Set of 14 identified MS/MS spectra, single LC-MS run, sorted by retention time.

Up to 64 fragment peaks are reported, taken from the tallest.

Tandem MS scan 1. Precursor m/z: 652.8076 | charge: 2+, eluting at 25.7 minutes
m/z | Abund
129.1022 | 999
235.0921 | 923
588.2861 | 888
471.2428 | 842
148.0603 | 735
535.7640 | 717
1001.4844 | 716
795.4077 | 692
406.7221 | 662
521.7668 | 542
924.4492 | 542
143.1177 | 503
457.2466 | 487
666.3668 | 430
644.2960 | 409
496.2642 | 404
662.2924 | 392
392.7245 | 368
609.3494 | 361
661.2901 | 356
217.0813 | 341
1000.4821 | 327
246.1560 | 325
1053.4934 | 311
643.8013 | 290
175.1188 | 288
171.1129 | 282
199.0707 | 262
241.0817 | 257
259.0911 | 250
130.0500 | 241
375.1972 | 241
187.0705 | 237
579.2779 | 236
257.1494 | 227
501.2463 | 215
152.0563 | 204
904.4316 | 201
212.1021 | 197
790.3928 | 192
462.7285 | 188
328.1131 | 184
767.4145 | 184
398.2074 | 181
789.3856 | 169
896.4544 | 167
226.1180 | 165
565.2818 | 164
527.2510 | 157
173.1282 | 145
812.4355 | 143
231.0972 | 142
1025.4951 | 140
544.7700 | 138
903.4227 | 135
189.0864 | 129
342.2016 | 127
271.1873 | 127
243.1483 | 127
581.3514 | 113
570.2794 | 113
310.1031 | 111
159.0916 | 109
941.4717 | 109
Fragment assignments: y1 148.0603 | y2 235.0921 | b6++ 342.2016 | b7 812.4355 | b7++ 406.7221 | b8 941.4717 | b8++ 471.2428 | b9++ 535.7640 | b10++ 579.2779 | y1-H2O 130.0500 | y2-H2O 217.0813 | b4-NH3 496.2642 | b5-NH3 609.3494 | b6-NH3 666.3668 | b7-NH3 795.4077 | b7-NH3++ 398.2074 | b8-NH3 924.4492 | b8-NH3++ 462.7285 | b9-NH3 1053.4934 | b9-NH3++ 527.2510 | b10-H2O++ 570.2794 | prec-H2O++ 643.8013 | prec-NH3++ 644.2960 | internal-LG-CO 143.1177 | internal-LG 171.1129 | internal-GE 187.0705 | internal-EE-CO 231.0972 | internal-EE-H2O 241.0817 | internal-EE 259.0911
Putative IDs:
1) RRAELGEEESE - 99%

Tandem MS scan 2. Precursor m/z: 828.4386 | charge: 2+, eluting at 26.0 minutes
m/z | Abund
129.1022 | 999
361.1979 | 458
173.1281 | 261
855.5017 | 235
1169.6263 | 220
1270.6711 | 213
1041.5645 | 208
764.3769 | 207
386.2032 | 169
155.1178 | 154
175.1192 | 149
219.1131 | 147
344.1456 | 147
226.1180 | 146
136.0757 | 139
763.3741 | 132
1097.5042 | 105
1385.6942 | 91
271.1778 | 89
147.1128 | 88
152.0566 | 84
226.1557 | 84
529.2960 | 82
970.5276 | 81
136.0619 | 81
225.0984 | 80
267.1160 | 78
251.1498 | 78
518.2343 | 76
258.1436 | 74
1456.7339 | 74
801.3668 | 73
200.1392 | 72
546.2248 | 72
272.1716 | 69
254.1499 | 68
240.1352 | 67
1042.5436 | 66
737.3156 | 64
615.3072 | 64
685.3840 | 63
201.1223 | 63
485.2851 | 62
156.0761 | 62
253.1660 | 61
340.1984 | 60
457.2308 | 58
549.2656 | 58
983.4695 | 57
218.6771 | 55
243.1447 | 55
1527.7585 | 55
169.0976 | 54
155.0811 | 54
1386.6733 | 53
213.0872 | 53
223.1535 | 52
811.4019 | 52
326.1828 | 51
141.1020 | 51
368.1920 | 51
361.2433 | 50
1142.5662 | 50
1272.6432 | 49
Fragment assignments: y1 147.1128 | y5 529.2960 | y8 855.5017 | y9 970.5276 | y10 1041.5645 | y12 1169.6263 | y13 1270.6711 | y14 1385.6942 | y15 1456.7339 | y16 1527.7585 | y16++ 764.3769 | b2 200.1392 | b3 271.1778 | b4 386.2032 | b7 615.3072 | b9 801.3668 | y1-H2O 129.1022 | y2-H2O 258.1436 | b3-H2O 253.1660 | b3-NH3 254.1499 | b4-H2O 368.1920
Putative IDs:
1) KAADTGAADAVRGPVEK - 99%

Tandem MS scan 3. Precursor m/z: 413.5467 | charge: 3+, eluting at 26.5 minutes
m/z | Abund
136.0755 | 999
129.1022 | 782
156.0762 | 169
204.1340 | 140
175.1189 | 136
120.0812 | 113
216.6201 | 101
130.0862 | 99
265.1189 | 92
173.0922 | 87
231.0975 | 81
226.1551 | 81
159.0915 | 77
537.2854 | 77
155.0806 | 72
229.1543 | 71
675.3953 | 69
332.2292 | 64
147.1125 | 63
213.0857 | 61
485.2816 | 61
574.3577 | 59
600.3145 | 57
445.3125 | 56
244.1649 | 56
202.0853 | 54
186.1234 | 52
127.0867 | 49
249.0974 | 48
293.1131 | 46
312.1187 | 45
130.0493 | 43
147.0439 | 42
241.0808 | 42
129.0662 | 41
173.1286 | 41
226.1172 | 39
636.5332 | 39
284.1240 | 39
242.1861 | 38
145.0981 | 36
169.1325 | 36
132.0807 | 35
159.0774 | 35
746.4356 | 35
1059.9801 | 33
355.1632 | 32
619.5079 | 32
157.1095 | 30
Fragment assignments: y1 147.1125 | y2 204.1340 | y3 332.2292 | y4 445.3125 | y5 574.3577 | y6 675.3953 | y7 746.4356 | b2 293.1131 | y1-H2O 129.1022 | y1-NH3 130.0862 | y2-H2O 186.1234 | a2 265.1189 | immonium Y 136.0755
Putative IDs:
1) YEEAATELKGK - 99%

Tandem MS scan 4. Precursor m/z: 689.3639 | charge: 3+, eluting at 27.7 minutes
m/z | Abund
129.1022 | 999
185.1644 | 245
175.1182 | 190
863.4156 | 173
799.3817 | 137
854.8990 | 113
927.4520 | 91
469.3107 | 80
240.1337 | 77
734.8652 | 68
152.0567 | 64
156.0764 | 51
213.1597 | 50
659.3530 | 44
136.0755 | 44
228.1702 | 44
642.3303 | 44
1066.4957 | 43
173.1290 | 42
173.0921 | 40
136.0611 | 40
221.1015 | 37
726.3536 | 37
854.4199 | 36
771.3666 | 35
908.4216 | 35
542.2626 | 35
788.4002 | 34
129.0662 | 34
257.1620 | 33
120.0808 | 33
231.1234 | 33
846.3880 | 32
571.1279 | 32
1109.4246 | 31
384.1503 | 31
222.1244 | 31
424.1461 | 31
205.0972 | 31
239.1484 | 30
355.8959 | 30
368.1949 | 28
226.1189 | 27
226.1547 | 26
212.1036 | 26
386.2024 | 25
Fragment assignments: y1 175.1182 | y6 659.3530 | y7 788.4002 | y10++ 542.2626 | y14++ 734.8652 | y15++ 799.3817 | y16++ 863.4156 | y17++ 927.4520 | b2 213.1597 | b4 469.3107 | y3-NH3++ 222.1244 | y6-NH3 642.3303 | y7-NH3 771.3666 | y8-NH3 908.4216 | y10-NH3 1066.4957 | y14-NH3++ 726.3536 | y16-H2O++ 854.4199 | y16-NH3++ 854.8990 | b4-H2O++ 226.1547 | a2 185.1644 | internal-AG 129.0662 | internal-VK 228.1702 | internal-KQ 257.1620 | internal-KQE 386.2024
Putative IDs:
1) IVKQENSAISAHEAAGRER - 90%

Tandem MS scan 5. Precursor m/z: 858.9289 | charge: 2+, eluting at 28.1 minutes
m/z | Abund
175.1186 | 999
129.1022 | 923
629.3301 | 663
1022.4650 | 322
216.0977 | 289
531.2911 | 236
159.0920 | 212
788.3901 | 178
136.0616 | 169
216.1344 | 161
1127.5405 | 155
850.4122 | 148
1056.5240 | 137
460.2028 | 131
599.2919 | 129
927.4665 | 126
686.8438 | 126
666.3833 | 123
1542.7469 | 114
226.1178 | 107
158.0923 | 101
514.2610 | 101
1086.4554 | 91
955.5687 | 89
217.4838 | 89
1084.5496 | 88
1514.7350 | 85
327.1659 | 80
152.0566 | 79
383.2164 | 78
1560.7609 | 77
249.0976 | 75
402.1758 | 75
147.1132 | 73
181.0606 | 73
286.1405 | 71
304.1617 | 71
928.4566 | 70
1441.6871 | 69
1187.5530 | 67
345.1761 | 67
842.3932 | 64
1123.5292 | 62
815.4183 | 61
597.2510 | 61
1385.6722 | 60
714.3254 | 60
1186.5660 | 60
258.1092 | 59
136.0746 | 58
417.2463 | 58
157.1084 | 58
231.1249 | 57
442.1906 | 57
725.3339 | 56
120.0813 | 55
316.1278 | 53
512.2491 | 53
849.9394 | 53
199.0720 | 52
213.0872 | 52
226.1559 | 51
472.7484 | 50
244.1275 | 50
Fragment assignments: y1 175.1186 | y2 304.1617 | y3 417.2463 | y4 531.2911 | y6 788.3901 | y7++ 472.7484 | y10++ 629.3301 | y11++ 686.8438 | y13++ 815.4183 | b2 216.1344 | b3 345.1761 | b4 460.2028 | b10 1186.5660 | b13 1542.7469 | y1-H2O 157.1084 | y1-NH3 158.0923 | y4-NH3 514.2610 | y7-NH3 927.4665 | y9-NH3 1127.5405 | b3-H2O 327.1659 | b4-H2O 442.1906 | a13 1514.7350 | prec-NH3++ 850.4122 | internal-QE 258.1092
Putative IDs:
1) SKEDLAERQENLER - 99%

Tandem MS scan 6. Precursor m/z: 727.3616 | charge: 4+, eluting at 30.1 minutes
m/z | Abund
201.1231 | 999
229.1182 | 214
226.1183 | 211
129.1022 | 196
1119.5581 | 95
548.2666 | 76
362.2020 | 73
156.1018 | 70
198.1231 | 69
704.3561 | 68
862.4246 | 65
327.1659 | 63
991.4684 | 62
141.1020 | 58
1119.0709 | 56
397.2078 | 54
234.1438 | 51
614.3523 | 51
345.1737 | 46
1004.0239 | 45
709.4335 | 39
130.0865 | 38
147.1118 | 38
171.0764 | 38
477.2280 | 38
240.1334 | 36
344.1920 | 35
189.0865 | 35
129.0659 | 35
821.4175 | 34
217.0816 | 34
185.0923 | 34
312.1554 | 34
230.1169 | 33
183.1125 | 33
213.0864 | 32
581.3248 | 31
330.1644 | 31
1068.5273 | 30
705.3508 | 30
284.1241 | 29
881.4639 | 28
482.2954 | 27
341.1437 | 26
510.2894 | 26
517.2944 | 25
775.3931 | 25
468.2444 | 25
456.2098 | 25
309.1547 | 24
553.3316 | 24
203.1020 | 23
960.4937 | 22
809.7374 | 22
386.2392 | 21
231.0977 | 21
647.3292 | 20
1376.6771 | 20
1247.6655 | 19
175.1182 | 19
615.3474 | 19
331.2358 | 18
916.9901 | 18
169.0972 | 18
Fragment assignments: y1 147.1118 | y2 234.1438 | y3 362.2020 | y4 477.2280 | y5 548.2666 | y6 647.3292 | y7 704.3561 | y8 775.3931 | y9 862.4246 | y10 991.4684 | y11 1119.5581 | y12 1247.6655 | y13 1376.6771 | y17++ 881.4639 | y18++ 916.9901 | y19++ 960.4937 | y20++ 1004.0239 | y21++ 1068.5273 | y22++ 1119.0709 | y24+++ 821.4175 | b2 229.1182 | b3 330.1644 | y1-H2O 129.1022 | y1-NH3 130.0865 | y3-H2O 344.1920 | y3-NH3 345.1737 | y4-H2O++ 230.1169 | b3-H2O 312.1554 | a2 201.1231 | internal-AG 129.0659 | internal-DP-CO 185.0923 | internal-TD-CO 189.0865 | internal-PQ-CO 198.1231 | internal-TE-CO 203.1020 | internal-DP 213.0864 | internal-TD 217.0816 | internal-PQ 226.1183 | internal-TE 231.0977 | internal-PQT-H2O 309.1547 | internal-PQT 327.1659 | internal-DPQ 341.1437 | internal-KEK 386.2392 | internal-PQTE 456.2098
Putative IDs:
1) DITDPQTESSASGLKEKKESAGVADQSK - 99%

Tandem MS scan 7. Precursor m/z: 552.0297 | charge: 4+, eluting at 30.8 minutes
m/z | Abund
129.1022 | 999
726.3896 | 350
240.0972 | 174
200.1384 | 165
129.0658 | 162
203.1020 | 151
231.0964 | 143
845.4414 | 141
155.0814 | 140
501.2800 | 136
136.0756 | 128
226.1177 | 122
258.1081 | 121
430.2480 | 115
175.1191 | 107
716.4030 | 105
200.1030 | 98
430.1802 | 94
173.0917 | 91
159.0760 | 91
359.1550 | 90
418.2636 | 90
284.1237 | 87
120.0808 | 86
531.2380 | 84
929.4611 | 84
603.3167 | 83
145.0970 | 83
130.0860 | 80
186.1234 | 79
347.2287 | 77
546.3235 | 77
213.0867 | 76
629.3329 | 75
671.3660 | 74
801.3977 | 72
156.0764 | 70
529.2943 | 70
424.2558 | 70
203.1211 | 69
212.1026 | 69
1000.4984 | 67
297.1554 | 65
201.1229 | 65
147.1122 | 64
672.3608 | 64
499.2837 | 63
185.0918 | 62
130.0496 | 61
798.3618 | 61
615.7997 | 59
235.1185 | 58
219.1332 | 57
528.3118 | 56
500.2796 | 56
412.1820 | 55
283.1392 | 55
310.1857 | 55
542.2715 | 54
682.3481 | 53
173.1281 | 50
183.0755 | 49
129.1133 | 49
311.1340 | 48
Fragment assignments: y2 219.1332 | y3 347.2287 | y4 418.2636 | y5 546.3235 | b2 186.1234 | b5 500.2796 | b7 672.3608 | b8 801.3977 | b9 929.4611 | b10 1000.4984 | b12++ 615.7997 | y2-H2O 201.1229 | y5-H2O 528.3118 | y5-NH3 529.2943 | b3-H2O 297.1554 | b11-H2O++ 542.2715
Putative IDs:
1) KGEGKATEQATEQATEQAKLS - 99%

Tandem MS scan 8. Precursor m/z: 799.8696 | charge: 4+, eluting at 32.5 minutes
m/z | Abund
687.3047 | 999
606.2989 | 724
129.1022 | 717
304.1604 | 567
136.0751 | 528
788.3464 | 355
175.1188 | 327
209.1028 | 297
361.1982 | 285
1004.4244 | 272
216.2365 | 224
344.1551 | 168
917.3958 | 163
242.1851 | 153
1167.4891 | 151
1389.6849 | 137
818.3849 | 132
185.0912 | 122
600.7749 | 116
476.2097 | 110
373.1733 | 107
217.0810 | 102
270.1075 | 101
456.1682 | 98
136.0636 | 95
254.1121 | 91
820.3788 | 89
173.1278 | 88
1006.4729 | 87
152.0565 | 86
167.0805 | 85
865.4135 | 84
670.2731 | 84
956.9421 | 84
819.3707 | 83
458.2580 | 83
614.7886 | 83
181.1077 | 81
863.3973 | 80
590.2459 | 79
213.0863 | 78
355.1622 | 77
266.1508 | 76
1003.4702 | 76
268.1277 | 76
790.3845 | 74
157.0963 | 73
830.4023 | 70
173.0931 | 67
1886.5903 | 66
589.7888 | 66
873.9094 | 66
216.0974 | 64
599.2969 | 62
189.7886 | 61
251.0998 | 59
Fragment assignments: y1 175.1188 | y2 304.1604 | y4 476.2097 | y5 590.2459 | y6 687.3047 | y6++ 344.1551 | y7 788.3464 | y8 917.3958 | y9 1004.4244 | y10 1167.4891 | b2 242.1851 | b4 458.2580 | b16++ 830.4023 | b17++ 873.9094 | y6-NH3 670.2731 | b17-NH3++ 865.4135 | b19-H2O++ 956.9421 | b20-H2O++ 1006.4729 | internal-PS-CO 157.0963 | internal-PS-H2O 167.0805 | internal-PS 185.0912 | internal-TN 216.0974 | internal-SE 217.0810 | internal-YS 251.0998 | immonium Y 136.0751
Putative IDs:
1) LKSEPSTNGTDRSGTQSPSVYSETPNGDER - 90%

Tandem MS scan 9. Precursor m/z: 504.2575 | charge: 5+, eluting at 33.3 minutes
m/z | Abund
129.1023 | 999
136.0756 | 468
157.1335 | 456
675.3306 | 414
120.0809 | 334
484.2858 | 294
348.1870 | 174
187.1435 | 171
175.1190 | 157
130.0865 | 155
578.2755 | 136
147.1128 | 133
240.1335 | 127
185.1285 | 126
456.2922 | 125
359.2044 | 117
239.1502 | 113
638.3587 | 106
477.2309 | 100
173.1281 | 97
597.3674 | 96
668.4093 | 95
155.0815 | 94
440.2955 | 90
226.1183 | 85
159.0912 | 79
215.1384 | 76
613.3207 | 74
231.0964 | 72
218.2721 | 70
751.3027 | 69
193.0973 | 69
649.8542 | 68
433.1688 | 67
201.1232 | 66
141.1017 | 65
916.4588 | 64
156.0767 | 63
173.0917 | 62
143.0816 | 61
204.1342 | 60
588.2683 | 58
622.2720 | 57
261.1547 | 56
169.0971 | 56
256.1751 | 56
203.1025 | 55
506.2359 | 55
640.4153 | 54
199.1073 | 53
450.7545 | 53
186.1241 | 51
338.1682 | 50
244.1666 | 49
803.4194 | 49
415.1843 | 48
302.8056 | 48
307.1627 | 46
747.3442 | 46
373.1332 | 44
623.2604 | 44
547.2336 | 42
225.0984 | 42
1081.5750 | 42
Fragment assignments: y1 147.1128 | y2 204.1342 | y3 261.1547 | y4 348.1870 | y5 477.2309 | y6 578.2755 | y7 675.3306 | y7++ 338.1682 | y8 803.4194 | b2 185.1285 | b4 440.2955 | b6 668.4093 | y1-H2O 129.1023 | y1-NH3 130.0865 | y2-H2O 186.1241 | a2 157.1335 | a6 640.4153 | internal-GGEE 373.1332 | internal-PTES 415.1843 | internal-PGYD 433.1688 | internal-VRVE 484.2858 | immonium Y 136.0756
Putative IDs:
1) ALVRVEPGYDNKGGEEKPTESGGK - 90%

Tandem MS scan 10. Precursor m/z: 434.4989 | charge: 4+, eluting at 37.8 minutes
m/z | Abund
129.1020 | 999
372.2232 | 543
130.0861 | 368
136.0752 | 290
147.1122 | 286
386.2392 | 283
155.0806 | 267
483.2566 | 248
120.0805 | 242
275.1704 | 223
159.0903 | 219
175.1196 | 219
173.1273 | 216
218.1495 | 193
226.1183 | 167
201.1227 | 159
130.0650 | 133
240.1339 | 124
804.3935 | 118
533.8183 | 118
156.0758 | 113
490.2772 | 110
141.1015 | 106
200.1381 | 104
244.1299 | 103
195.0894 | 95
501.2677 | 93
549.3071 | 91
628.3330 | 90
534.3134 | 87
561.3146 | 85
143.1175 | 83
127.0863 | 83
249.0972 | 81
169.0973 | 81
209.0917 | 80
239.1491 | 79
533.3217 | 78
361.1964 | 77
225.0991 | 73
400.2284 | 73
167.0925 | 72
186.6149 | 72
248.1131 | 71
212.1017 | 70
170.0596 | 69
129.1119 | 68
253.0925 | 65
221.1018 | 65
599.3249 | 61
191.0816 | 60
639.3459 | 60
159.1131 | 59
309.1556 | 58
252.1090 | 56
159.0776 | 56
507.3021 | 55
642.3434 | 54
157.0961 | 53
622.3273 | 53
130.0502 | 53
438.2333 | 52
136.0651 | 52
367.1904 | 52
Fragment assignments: y1 147.1122 | y2 218.1495 | y3 275.1704 | y4 372.2232 | y4++ 186.6149 | y5 501.2677 | b2 201.1227 | b10++ 533.8183 | y1-H2O 129.1020 | y1-NH3 130.0861 | y2-H2O 200.1381 | y5-H2O 483.2566 | a2 173.1273 | internal-PGA 226.1183 | internal-KKE 386.2392
Putative IDs:
1) ISVKKEPGLNPAEPGAK - 90%

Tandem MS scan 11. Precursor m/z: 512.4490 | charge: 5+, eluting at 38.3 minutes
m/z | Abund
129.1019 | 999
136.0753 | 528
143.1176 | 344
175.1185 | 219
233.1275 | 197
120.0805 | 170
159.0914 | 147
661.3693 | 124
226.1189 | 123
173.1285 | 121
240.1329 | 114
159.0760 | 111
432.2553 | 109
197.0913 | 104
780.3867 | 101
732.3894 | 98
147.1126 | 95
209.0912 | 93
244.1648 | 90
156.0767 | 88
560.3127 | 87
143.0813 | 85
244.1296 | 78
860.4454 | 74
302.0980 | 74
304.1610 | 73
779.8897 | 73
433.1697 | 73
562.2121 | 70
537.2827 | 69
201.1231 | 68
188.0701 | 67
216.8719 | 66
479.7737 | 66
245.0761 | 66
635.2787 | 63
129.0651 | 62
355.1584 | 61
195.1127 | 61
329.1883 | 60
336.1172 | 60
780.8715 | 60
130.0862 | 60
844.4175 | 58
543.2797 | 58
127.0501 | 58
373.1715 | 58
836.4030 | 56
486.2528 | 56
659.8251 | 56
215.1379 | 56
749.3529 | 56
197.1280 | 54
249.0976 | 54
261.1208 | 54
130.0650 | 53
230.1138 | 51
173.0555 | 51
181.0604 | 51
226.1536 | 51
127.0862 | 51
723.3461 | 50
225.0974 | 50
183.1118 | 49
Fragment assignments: y1 175.1185 | y2 304.1610 | y3 432.2553 | y4 560.3127 | y8-NH3++ 486.2528 | a2 143.1176 | internal-GDE 302.0980 | internal-YGD 336.1172 | internal-PYGD 433.1697 | internal-PYGDE 562.2121 | immonium Y 136.0753
Putative IDs:
1) GIPYGDEVTKEEHDQQATQKER - 90%

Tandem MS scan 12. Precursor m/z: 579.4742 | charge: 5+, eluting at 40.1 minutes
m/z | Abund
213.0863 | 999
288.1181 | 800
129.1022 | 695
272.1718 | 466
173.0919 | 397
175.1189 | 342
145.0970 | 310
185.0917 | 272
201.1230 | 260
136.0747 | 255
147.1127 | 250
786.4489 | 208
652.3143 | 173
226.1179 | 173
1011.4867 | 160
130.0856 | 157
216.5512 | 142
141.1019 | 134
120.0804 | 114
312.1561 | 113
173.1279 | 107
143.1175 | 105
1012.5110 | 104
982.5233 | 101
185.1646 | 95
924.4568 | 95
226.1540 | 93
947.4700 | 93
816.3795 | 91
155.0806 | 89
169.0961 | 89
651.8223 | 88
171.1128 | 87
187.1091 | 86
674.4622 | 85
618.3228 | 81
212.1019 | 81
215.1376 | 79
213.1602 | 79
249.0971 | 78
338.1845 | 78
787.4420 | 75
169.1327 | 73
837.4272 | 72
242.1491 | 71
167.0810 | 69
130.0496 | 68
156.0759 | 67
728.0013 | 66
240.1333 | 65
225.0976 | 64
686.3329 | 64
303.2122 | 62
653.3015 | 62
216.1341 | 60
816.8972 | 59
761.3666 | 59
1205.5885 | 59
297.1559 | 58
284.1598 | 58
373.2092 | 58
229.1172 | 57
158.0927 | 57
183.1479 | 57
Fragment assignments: y1 175.1189 | y2 272.1718 | y6 652.3143 | y8 837.4272 | y9 924.4568 | y10 1011.4867 | y12 1205.5885 | y13++ 651.8223 | y18++ 816.3795 | y24+++ 728.0013 | b2 173.0919 | b3 288.1181 | y1-NH3 158.0927 | b2-H2O 155.0806 | a2 145.0970 | internal-PAG 226.1179 | internal-PDV 312.1561
Putative IDs:
1) TADLPDVPAGGMHSGGGAPGHSSGKGGHEPR - 90%

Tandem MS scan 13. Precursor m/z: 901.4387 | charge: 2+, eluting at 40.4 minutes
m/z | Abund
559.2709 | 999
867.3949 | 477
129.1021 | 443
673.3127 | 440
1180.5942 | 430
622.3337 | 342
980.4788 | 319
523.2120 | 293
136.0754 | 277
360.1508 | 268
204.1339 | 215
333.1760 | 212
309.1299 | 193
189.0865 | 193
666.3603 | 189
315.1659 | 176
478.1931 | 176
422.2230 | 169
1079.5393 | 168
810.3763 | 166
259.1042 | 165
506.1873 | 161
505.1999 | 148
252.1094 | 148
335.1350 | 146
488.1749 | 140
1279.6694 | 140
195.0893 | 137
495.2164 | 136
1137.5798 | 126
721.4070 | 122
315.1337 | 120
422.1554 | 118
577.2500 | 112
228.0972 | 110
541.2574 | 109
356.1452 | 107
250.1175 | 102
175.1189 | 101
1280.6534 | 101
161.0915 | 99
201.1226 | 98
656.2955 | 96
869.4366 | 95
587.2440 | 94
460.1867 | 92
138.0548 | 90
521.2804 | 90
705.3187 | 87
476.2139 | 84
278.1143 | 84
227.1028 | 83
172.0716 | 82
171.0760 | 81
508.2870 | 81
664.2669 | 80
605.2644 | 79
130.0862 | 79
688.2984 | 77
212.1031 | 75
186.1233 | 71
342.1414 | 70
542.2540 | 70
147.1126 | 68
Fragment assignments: y1 147.1126 | y2 204.1339 | y3 333.1760 | y5 559.2709 | y6 673.3127 | y7 810.3763 | y8 867.3949 | y9 980.4788 | y10 1079.5393 | y11 1180.5942 | y12 1279.6694 | b2 189.0865 | b4 360.1508 | b5 523.2120 | y1-H2O 129.1021 | y1-NH3 130.0862 | y2-H2O 186.1233 | y3-H2O 315.1659 | y5-H2O 541.2574 | b2-H2O 171.0760 | b3-H2O 228.0972 | b4-H2O 342.1414 | b5-H2O 505.1999 | b5-NH3 506.1873 | b7-H2O 705.3187 | a2 161.0915 | a5 495.2164 | internal-GN 172.0716 | internal-GH 195.0893 | internal-VT 201.1226 | internal-NP 212.1031 | internal-PE 227.1028 | internal-NY-CO 250.1175 | internal-HN 252.1094 | internal-SGN 259.1042 | internal-NY 278.1143 | internal-GHN 309.1299 | internal-GNY 335.1350 | internal-PEE 356.1452 | immonium Y 136.0754
Putative IDs:
1) TSGNYVTVIGHNPEEGK - 99%

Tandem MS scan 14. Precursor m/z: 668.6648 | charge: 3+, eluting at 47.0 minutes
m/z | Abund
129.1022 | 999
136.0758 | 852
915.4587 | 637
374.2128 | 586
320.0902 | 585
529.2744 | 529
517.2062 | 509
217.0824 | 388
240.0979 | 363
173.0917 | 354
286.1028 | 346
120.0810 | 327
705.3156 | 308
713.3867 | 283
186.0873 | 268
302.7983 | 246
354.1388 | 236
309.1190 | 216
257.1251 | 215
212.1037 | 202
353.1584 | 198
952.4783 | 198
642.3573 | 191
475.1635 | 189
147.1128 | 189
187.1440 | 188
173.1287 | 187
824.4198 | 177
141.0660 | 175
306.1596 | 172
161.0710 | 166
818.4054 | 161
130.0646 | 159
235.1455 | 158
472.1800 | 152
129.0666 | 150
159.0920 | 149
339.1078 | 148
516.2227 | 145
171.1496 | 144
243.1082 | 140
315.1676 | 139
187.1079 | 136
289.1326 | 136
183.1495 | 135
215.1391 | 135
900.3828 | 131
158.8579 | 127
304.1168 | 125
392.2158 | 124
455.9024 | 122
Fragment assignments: y1 147.1128 | y4 392.2158 | y5 529.2744 | y6 642.3573 | y7 713.3867 | b2 186.0873 | b3 257.1251 | y1-H2O 129.1022 | y3-H2O++ 159.0920 | y8-NH3 824.4198 | y9-NH3 952.4783 | b3-NH3 240.0979 | b4-H2O 353.1584 | b4-NH3 354.1388 | b5-H2O 516.2227 | b5-NH3 517.2062 | internal-GAN 243.1082 | internal-SES-H2O 286.1028 | internal-SES 304.1168 | internal-SVQ 315.1676 | immonium Y 136.0758
Putative IDs:
1) QGANYVSESVQQALHGTSK - 90%

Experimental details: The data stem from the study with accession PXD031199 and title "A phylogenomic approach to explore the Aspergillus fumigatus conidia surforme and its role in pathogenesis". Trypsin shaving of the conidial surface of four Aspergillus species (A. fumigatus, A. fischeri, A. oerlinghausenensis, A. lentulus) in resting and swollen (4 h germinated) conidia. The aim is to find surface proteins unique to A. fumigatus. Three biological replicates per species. The sample: material: conidial surface peptides (trypsin shaving); medium: potato dextrose agar. Digestion: trypsin. The mass spectrometer used for acquisition was Q Exactive HF.